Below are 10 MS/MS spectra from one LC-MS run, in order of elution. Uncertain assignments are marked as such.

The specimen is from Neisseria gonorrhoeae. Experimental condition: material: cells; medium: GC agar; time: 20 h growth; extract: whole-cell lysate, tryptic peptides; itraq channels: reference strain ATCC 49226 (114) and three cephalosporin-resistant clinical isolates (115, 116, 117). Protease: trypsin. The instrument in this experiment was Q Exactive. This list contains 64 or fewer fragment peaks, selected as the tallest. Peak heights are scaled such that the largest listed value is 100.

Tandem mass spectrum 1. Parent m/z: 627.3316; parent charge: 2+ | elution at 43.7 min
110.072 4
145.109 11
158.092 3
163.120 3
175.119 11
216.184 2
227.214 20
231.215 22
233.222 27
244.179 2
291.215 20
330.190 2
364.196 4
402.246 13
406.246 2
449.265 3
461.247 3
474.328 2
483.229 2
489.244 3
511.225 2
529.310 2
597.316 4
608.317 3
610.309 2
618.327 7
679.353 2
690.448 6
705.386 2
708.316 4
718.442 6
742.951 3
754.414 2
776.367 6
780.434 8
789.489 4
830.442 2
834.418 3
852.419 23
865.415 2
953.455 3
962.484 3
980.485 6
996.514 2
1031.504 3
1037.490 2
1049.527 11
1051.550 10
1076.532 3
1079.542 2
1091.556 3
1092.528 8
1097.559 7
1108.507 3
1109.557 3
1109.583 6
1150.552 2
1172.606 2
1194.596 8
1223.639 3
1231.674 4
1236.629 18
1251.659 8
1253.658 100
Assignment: (+144.10)-SQEILDQVR plus a sodium ion in place of a proton (+21.982 Da), site not determined
Confidence: 90%
Next best: none found
Protein's organism: Neisseria gonorrhoeae
Assignments:
110.072 4 n/a
145.109 11 tag ion
158.092 3 y1-NH3
163.120 3 n/a
175.119 11 y1
216.184 2 n/a
227.214 20 n/a
231.215 22 n/a
233.222 27 n/a
244.179 2 n/a
291.215 20 n/a
330.190 2 n/a
364.196 4 n/a
402.246 13 y3
406.246 2 n/a
449.265 3 n/a
461.247 3 n/a
474.328 2 n/a
483.229 2 a3
489.244 3 n/a
511.225 2 b3
529.310 2 n/a
597.316 4 n/a
608.317 3 n/a
610.309 2 n/a
618.327 7 precursor-H2O^2
679.353 2 n/a
690.448 6 n/a
705.386 2 n/a
708.316 4 n/a
718.442 6 n/a
742.951 3 n/a
754.414 2 n/a
776.367 6 n/a
780.434 8 n/a
789.489 4 n/a
830.442 2 n/a
834.418 3 n/a
852.419 23 b6
865.415 2 n/a
953.455 3 n/a
962.484 3 n/a
980.485 6 b7
996.514 2 n/a
1031.504 3 n/a
1037.490 2 n/a
1049.527 11 n/a
1051.550 10 a8
1076.532 3 n/a
1079.542 2 b8
1091.556 3 n/a
1092.528 8 n/a
1097.559 7 n/a
1108.507 3 n/a
1109.557 3 n/a
1109.583 6 n/a
1150.552 2 n/a
1172.606 2 n/a
1194.596 8 n/a
1223.639 3 n/a
1231.674 4 n/a
1236.629 18 n/a
1251.659 8 n/a
1253.658 100 precursor

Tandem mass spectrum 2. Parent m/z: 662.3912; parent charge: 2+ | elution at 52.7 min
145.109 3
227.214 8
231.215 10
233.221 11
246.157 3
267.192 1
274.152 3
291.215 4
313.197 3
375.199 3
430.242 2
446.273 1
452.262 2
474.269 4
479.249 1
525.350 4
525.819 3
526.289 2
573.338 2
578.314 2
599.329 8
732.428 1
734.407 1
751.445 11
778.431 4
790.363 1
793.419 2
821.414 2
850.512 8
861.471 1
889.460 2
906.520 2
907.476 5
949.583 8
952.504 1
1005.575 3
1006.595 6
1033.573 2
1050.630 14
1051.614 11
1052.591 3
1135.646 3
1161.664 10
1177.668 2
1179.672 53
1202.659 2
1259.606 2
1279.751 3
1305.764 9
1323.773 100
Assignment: (+144.10)-ETVVPELVK(+144.10) with a sodium ion in place of a proton (+21.982 Da); the site is not settled
Confidence: 90%
Next best: none found
Protein's organism: Neisseria gonorrhoeae
Assignments:
145.109 3 tag ion
227.214 8 n/a
231.215 10 n/a
233.221 11 n/a
246.157 3 a1
267.192 1 n/a
274.152 3 b1
291.215 4 y1
313.197 3 n/a
375.199 3 b2
430.242 2 n/a
446.273 1 a3
452.262 2 n/a
474.269 4 b3
479.249 1 n/a
525.350 4 n/a
525.819 3 y8^2
526.289 2 n/a
573.338 2 b4
578.314 2 n/a
599.329 8 n/a
732.428 1 n/a
734.407 1 n/a
751.445 11 y5
778.431 4 n/a
790.363 1 n/a
793.419 2 a6
821.414 2 b6
850.512 8 y6
861.471 1 n/a
889.460 2 n/a
906.520 2 n/a
907.476 5 n/a
949.583 8 y7
952.504 1 n/a
1005.575 3 a8
1006.595 6 n/a
1033.573 2 b8
1050.630 14 y8
1051.614 11 n/a
1052.591 3 n/a
1135.646 3 n/a
1161.664 10 n/a
1177.668 2 n/a
1179.672 53 n/a
1202.659 2 n/a
1259.606 2 n/a
1279.751 3 n/a
1305.764 9 n/a
1323.773 100 precursor

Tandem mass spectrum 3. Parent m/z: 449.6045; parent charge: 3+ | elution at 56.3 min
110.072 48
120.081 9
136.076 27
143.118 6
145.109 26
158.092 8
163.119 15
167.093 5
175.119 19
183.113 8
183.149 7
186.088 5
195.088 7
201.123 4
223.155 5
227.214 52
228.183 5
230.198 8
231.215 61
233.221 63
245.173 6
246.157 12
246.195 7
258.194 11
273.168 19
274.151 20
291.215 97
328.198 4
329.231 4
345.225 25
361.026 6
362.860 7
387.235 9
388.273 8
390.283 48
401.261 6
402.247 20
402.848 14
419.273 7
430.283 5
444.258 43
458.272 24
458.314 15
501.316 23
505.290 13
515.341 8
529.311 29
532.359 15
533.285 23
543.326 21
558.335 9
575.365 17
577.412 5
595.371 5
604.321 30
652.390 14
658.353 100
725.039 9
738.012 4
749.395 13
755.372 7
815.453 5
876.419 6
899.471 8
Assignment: (+144.10)-ELGVDLGQVK(+144.10) with an M+1 precursor
Confidence: 99%
Next best: none found
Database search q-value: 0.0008
Protein's organism: Neisseria gonorrhoeae
Stretches of unproven order: G7-Q8
Assignments:
110.072 48 n/a
120.081 9 n/a
136.076 27 n/a
143.118 6 n/a
145.109 26 tag ion
158.092 8 n/a
163.119 15 n/a
167.093 5 n/a
175.119 19 n/a
183.113 8 n/a
183.149 7 n/a
186.088 5 n/a
195.088 7 n/a
201.123 4 n/a
223.155 5 n/a
227.214 52 n/a
228.183 5 n/a
230.198 8 n/a
231.215 61 n/a
233.221 63 n/a
245.173 6 n/a
246.157 12 a1
246.195 7 n/a
258.194 11 n/a
273.168 19 n/a
274.151 20 b1
291.215 97 y1
328.198 4 n/a
329.231 4 n/a
345.225 25 n/a
361.026 6 n/a
362.860 7 n/a
387.235 9 b2
388.273 8 n/a
390.283 48 y2
401.261 6 n/a
402.247 20 n/a
402.848 14 n/a
419.273 7 n/a
430.283 5 n/a
444.258 43 b3
458.272 24 n/a
458.314 15 n/a
501.316 23 y3-NH3
505.290 13 n/a
515.341 8 n/a
529.311 29 n/a
532.359 15 n/a
533.285 23 n/a
543.326 21 b4
558.335 9 y4-NH3
575.365 17 y4
577.412 5 n/a
595.371 5 n/a
604.321 30 n/a
652.390 14 n/a
658.353 100 b5
725.039 9 n/a
738.012 4 n/a
749.395 13 n/a
755.372 7 n/a
815.453 5 n/a
876.419 6 n/a
899.471 8 n/a

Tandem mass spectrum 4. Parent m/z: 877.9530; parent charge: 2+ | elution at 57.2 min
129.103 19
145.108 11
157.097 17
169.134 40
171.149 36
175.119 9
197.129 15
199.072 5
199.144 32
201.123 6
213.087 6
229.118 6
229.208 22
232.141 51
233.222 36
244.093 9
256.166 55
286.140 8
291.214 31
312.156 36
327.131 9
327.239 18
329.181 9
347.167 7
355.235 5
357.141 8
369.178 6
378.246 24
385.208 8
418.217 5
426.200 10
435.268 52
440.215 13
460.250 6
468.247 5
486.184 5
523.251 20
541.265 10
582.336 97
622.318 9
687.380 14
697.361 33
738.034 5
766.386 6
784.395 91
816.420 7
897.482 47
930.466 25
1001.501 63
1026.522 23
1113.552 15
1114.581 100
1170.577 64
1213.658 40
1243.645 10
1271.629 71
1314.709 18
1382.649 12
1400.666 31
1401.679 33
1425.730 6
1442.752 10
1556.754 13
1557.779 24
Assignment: VVGVETGSEISDFGSK(+144.10)
Confidence: 99%
Next best: none found
Stretches of unproven order: none
Assignments:
129.103 19 int(VG-CO)
145.108 11 tag ion
157.097 17 int(VG)
169.134 40 n/a
171.149 36 a2
175.119 9 n/a
197.129 15 n/a
199.072 5 n/a
199.144 32 b2
201.123 6 int(IS)
213.087 6 n/a
229.118 6 int(VE)
229.208 22 n/a
232.141 51 n/a
233.222 36 n/a
244.093 9 n/a
256.166 55 b3
286.140 8 int(GVE)
291.214 31 y1
312.156 36 n/a
327.131 9 n/a
327.239 18 a4
329.181 9 n/a
347.167 7 n/a
355.235 5 b4
357.141 8 n/a
369.178 6 n/a
378.246 24 y2
385.208 8 int(VGVE)
418.217 5 n/a
426.200 10 n/a
435.268 52 y3
440.215 13 n/a
460.250 6 n/a
468.247 5 n/a
486.184 5 n/a
523.251 20 n/a
541.265 10 n/a
582.336 97 y4
622.318 9 n/a
687.380 14 n/a
697.361 33 y5
738.034 5 n/a
766.386 6 y6-H2O
784.395 91 y6
816.420 7 n/a
897.482 47 y7
930.466 25 n/a
1001.501 63 n/a
1026.522 23 y8
1113.552 15 y9
1114.581 100 n/a
1170.577 64 y10
1213.658 40 n/a
1243.645 10 n/a
1271.629 71 y11
1314.709 18 n/a
1382.649 12 y12-H2O
1400.666 31 y12
1401.679 33 y12 13C
1425.730 6 n/a
1442.752 10 n/a
1556.754 13 y14
1557.779 24 n/a

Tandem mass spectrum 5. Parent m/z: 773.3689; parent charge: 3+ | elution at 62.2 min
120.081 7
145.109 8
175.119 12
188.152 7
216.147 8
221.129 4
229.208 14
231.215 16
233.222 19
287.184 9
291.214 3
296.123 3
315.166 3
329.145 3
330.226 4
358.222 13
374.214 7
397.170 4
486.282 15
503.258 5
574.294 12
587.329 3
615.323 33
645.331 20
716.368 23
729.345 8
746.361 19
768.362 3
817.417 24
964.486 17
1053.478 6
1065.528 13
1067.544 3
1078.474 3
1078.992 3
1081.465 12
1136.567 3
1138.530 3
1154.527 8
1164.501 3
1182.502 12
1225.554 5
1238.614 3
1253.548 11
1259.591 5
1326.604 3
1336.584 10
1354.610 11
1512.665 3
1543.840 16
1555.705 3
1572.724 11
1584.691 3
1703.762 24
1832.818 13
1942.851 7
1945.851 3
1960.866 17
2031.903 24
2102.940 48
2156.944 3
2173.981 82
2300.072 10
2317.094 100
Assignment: (+144.10)-AAAQEMPSETATFTAAAEQAR, carrying a sodium ion in place of a proton (+21.982 Da) at an undetermined site
Confidence: 90%
Next best: none found
Protein's organism: Neisseria gonorrhoeae
Assignments:
120.081 7 immonium F
145.109 8 tag ion
175.119 12 y1
188.152 7 a1
216.147 8 b1
221.129 4 n/a
229.208 14 n/a
231.215 16 n/a
233.222 19 n/a
287.184 9 b2
291.214 3 n/a
296.123 3 n/a
315.166 3 int(TAAA)
329.145 3 int(AQE)
330.226 4 a3
358.222 13 b3
374.214 7 y3
397.170 4 n/a
486.282 15 b4
503.258 5 y4
574.294 12 y5
587.329 3 a5
615.323 33 b5
645.331 20 y6
716.368 23 y7
729.345 8 n/a
746.361 19 b6
768.362 3 n/a
817.417 24 y8
964.486 17 y9
1053.478 6 a9
1065.528 13 y10
1067.544 3 n/a
1078.474 3 n/a
1078.992 3 n/a
1081.465 12 b9
1136.567 3 y11
1138.530 3 n/a
1154.527 8 n/a
1164.501 3 b10-H2O
1182.502 12 n/a
1225.554 5 a11
1238.614 3 n/a
1253.548 11 b11
1259.591 5 n/a
1326.604 3 a12
1336.584 10 b12-H2O
1354.610 11 b12
1512.665 3 n/a
1543.840 16 n/a
1555.705 3 y15-NH3
1572.724 11 y15
1584.691 3 n/a
1703.762 24 y16
1832.818 13 y17
1942.851 7 y18-H2O
1945.851 3 n/a
1960.866 17 y18
2031.903 24 y19
2102.940 48 y20
2156.944 3 n/a
2173.981 82 n/a
2300.072 10 n/a
2317.094 100 n/a

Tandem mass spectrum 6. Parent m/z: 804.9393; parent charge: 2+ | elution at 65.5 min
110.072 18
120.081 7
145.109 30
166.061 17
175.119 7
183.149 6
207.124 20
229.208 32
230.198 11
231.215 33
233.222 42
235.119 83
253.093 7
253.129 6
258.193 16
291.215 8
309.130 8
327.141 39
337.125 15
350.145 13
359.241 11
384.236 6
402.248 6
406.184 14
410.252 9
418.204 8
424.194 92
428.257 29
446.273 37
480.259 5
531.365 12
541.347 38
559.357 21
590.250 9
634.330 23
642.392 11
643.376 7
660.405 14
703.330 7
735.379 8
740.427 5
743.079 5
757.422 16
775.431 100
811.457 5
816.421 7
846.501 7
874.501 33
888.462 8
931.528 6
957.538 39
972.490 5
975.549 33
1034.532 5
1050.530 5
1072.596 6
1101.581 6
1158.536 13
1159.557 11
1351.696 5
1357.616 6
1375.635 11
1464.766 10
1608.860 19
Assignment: (+144.10)-ITSITDVTPLPHNG
Confidence: 99%
Next best: none found
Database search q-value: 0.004
Protein's organism: Neisseria gonorrhoeae
Stretches of unproven order: H12-G14
Assignments:
110.072 18 immonium H
120.081 7 n/a
145.109 30 tag ion
166.061 17 n/a
175.119 7 n/a
183.149 6 n/a
207.124 20 int(PH-CO)
229.208 32 n/a
230.198 11 a1
231.215 33 n/a
233.222 42 n/a
235.119 83 int(PH)
253.093 7 n/a
253.129 6 n/a
258.193 16 b1
291.215 8 n/a
309.130 8 y3-H2O
327.141 39 y3
337.125 15 n/a
350.145 13 n/a
359.241 11 b2
384.236 6 n/a
402.248 6 n/a
406.184 14 y4-H2O
410.252 9 n/a
418.204 8 n/a
424.194 92 y4
428.257 29 n/a
446.273 37 b3
480.259 5 n/a
531.365 12 a4
541.347 38 b4-H2O
559.357 21 b4
590.250 9 n/a
634.330 23 y6
642.392 11 b5-H2O
643.376 7 n/a
660.405 14 b5
703.330 7 n/a
735.379 8 y7
740.427 5 n/a
743.079 5 n/a
757.422 16 b6-H2O
775.431 100 b6
811.457 5 n/a
816.421 7 n/a
846.501 7 a7
874.501 33 b7
888.462 8 n/a
931.528 6 n/a
957.538 39 b8-H2O
972.490 5 n/a
975.549 33 b8
1034.532 5 n/a
1050.530 5 y10
1072.596 6 b9
1101.581 6 n/a
1158.536 13 n/a
1159.557 11 n/a
1351.696 5 y13
1357.616 6 n/a
1375.635 11 n/a
1464.766 10 n/a
1608.860 19 n/a

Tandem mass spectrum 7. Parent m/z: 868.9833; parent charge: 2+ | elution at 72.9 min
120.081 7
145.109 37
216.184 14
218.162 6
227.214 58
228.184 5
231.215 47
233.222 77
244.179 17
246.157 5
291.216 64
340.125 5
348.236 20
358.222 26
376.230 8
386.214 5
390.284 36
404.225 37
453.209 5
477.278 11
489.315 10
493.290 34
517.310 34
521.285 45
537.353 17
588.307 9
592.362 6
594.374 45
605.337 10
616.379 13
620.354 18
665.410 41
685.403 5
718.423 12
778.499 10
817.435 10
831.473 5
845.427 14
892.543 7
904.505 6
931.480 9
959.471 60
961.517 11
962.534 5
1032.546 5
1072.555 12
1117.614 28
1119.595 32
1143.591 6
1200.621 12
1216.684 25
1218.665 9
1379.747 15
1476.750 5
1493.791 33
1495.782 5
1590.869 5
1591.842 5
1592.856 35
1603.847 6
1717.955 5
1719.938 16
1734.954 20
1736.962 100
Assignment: (+144.10)-VNYVN(-17.03)GANIAGFVK(+144.10)
Confidence: 70%
Next best: none found
Assignments:
120.081 7 immonium F
145.109 37 tag ion
216.184 14 a1
218.162 6 n/a
227.214 58 n/a
228.184 5 n/a
231.215 47 n/a
233.222 77 n/a
244.179 17 b1
246.157 5 n/a
291.216 64 y1
340.125 5 int(N(-17.03)GAN)
348.236 20 n/a
358.222 26 b2
376.230 8 n/a
386.214 5 n/a
390.284 36 y2
404.225 37 n/a
453.209 5 n/a
477.278 11 n/a
489.315 10 n/a
493.290 34 a3
517.310 34 n/a
521.285 45 b3
537.353 17 y3
588.307 9 n/a
592.362 6 a4
594.374 45 y4
605.337 10 n/a
616.379 13 n/a
620.354 18 b4
665.410 41 y5
685.403 5 n/a
718.423 12 n/a
778.499 10 y6
817.435 10 a7
831.473 5 n/a
845.427 14 b7
892.543 7 y7
904.505 6 n/a
931.480 9 a8
959.471 60 b8
961.517 11 n/a
962.534 5 n/a
1032.546 5 n/a
1072.555 12 b9
1117.614 28 y10
1119.595 32 n/a
1143.591 6 b10
1200.621 12 b11
1216.684 25 y11
1218.665 9 n/a
1379.747 15 y12
1476.750 5 n/a
1493.791 33 y13
1495.782 5 n/a
1590.869 5 n/a
1591.842 5 n/a
1592.856 35 n/a
1603.847 6 n/a
1717.955 5 n/a
1719.938 16 n/a
1734.954 20 n/a
1736.962 100 precursor

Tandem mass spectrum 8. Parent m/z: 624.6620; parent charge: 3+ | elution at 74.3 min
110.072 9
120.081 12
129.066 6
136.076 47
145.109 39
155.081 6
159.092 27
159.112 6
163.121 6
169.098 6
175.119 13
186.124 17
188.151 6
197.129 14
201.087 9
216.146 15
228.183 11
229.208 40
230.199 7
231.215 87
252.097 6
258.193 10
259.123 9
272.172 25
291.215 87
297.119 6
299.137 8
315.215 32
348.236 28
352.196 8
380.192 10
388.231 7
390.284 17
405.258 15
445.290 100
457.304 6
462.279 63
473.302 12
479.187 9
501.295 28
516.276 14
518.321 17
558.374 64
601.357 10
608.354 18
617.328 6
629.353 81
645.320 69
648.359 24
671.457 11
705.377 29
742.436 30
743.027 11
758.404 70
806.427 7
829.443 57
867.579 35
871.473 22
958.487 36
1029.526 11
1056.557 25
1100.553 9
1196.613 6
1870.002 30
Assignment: (+144.10)-IEEELAEAAYYPGK(+144.10) with an M+1 precursor
Confidence: 99%
Next best: none found
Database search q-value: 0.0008
Protein's organism: Neisseria gonorrhoeae
Stretches of unproven order: none
Assignments:
110.072 9 n/a
120.081 12 n/a
129.066 6 n/a
136.076 47 immonium Y
145.109 39 tag ion
155.081 6 n/a
159.092 27 n/a
159.112 6 n/a
163.121 6 n/a
169.098 6 n/a
175.119 13 n/a
186.124 17 n/a
188.151 6 n/a
197.129 14 n/a
201.087 9 n/a
216.146 15 n/a
228.183 11 n/a
229.208 40 n/a
230.199 7 a1
231.215 87 n/a
252.097 6 n/a
258.193 10 b1
259.123 9 n/a
272.172 25 n/a
291.215 87 y1
297.119 6 n/a
299.137 8 n/a
315.215 32 n/a
348.236 28 y2
352.196 8 n/a
380.192 10 n/a
388.231 7 n/a
390.284 17 n/a
405.258 15 n/a
445.290 100 y3
457.304 6 n/a
462.279 63 n/a
473.302 12 n/a
479.187 9 n/a
501.295 28 n/a
516.276 14 b3
518.321 17 n/a
558.374 64 n/a
601.357 10 n/a
608.354 18 y4
617.328 6 a4
629.353 81 n/a
645.320 69 b4
648.359 24 n/a
671.457 11 n/a
705.377 29 n/a
742.436 30 n/a
743.027 11 n/a
758.404 70 b5
806.427 7 n/a
829.443 57 b6
867.579 35 n/a
871.473 22 n/a
958.487 36 b7
1029.526 11 b8
1056.557 25 n/a
1100.553 9 b9
1196.613 6 n/a
1870.002 30 n/a

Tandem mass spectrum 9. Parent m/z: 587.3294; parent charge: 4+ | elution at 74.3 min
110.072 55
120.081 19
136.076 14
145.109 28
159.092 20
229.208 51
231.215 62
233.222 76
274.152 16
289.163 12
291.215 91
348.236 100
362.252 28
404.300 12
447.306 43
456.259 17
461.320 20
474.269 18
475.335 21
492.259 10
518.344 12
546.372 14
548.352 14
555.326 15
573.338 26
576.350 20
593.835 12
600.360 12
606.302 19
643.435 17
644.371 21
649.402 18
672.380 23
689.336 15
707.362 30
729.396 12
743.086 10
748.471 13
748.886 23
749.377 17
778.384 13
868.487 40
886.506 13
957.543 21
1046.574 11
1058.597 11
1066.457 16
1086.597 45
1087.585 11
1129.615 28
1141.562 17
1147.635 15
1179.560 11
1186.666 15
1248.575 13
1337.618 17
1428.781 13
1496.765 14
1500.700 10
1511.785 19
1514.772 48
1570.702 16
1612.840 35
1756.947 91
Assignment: (+144.10)-RLADEFGLTHETIAQAVGK(+144.10) with an M+2 precursor
Confidence: 99%
Next best: none found
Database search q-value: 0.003
Protein's organism: Neisseria gonorrhoeae
Stretches of unproven order: R1-D4, F6-L8, H10-E11, I13-Q15
Assignments:
110.072 55 immonium H
120.081 19 immonium F
136.076 14 n/a
145.109 28 tag ion
159.092 20 n/a
229.208 51 n/a
231.215 62 n/a
233.222 76 n/a
274.152 16 n/a
289.163 12 n/a
291.215 91 y1
348.236 100 y2
362.252 28 n/a
404.300 12 n/a
447.306 43 y3
456.259 17 n/a
461.320 20 n/a
474.269 18 n/a
475.335 21 n/a
492.259 10 n/a
518.344 12 y4
546.372 14 n/a
548.352 14 n/a
555.326 15 n/a
573.338 26 n/a
576.350 20 n/a
593.835 12 n/a
600.360 12 b4
606.302 19 n/a
643.435 17 n/a
644.371 21 n/a
649.402 18 n/a
672.380 23 n/a
689.336 15 n/a
707.362 30 b11^2
729.396 12 b5
743.086 10 n/a
748.471 13 n/a
748.886 23 b12-H2O^2
749.377 17 b12-NH3^2
778.384 13 n/a
868.487 40 n/a
886.506 13 n/a
957.543 21 n/a
1046.574 11 b8
1058.597 11 n/a
1066.457 16 n/a
1086.597 45 n/a
1087.585 11 n/a
1129.615 28 b9-H2O
1141.562 17 n/a
1147.635 15 b9
1179.560 11 n/a
1186.666 15 n/a
1248.575 13 n/a
1337.618 17 n/a
1428.781 13 n/a
1496.765 14 b12-H2O
1500.700 10 n/a
1511.785 19 n/a
1514.772 48 b12
1570.702 16 n/a
1612.840 35 n/a
1756.947 91 n/a

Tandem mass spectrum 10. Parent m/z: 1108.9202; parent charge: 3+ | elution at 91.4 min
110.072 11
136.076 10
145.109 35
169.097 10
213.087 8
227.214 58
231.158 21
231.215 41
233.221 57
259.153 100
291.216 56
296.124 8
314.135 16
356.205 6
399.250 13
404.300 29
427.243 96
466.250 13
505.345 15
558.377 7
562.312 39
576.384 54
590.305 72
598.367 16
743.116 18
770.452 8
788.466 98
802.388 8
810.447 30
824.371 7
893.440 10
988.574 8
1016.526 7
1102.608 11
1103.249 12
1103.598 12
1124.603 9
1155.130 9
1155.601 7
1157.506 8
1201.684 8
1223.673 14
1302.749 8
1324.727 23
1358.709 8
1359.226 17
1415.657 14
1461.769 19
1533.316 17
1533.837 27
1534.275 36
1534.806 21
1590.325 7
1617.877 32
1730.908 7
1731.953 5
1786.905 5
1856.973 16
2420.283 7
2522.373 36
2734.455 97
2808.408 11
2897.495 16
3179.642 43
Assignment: (+144.10)-NPAYPDTLYVDSLIGVHTVHTVPDATLK(+144.10)
Confidence: 40%
Next best: none found
Assignments:
110.072 11 immonium H
136.076 10 immonium Y
145.109 35 tag ion
169.097 10 int(PA)
213.087 8 int(PD)
227.214 58 n/a
231.158 21 a1
231.215 41 n/a
233.221 57 n/a
259.153 100 b1
291.216 56 y1
296.124 8 int(PDT-H2O)
314.135 16 int(PDT)
356.205 6 b2
399.250 13 a3
404.300 29 y2
427.243 96 b3
466.250 13 n/a
505.345 15 y3
558.377 7 y4-H2O
562.312 39 a4
576.384 54 y4
590.305 72 b4
598.367 16 n/a
743.116 18 n/a
770.452 8 y6-H2O
788.466 98 y6
802.388 8 b6
810.447 30 n/a
824.371 7 n/a
893.440 10 n/a
988.574 8 y8
1016.526 7 b8
1102.608 11 n/a
1103.249 12 precursor-NH3^3
1103.598 12 n/a
1124.603 9 n/a
1155.130 9 y20^2
1155.601 7 n/a
1157.506 8 n/a
1201.684 8 n/a
1223.673 14 n/a
1302.749 8 n/a
1324.727 23 n/a
1358.709 8 n/a
1359.226 17 y24-H2O^2
1415.657 14 n/a
1461.769 19 n/a
1533.316 17 n/a
1533.837 27 y27^2
1534.275 36 n/a
1534.806 21 n/a
1590.325 7 n/a
1617.877 32 n/a
1730.908 7 n/a
1731.953 5 y15
1786.905 5 n/a
1856.973 16 n/a
2420.283 7 b21-H2O
2522.373 36 n/a
2734.455 97 n/a
2808.408 11 n/a
2897.495 16 n/a
3179.642 43 n/a